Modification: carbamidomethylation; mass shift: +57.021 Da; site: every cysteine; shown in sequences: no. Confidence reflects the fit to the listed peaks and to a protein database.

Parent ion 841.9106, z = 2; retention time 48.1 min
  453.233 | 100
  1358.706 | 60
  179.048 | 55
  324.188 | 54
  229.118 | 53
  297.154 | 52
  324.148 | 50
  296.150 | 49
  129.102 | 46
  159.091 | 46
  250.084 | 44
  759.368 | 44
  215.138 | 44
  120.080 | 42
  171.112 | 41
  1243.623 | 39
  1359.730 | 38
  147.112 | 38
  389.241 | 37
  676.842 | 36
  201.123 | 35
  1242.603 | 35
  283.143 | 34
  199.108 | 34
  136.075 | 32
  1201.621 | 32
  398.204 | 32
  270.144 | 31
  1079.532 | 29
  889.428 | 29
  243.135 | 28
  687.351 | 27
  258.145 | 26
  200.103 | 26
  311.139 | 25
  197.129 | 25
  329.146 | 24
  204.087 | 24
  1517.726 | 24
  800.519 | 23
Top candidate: no reliable match

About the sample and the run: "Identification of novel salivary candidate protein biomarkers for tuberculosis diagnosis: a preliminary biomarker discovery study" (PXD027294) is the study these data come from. This one is from Homo sapiens. Recorded for this sample: material: saliva. The sample was digested using trypsin. Acquisition details: instrument Q Exactive, fragmentation HCD.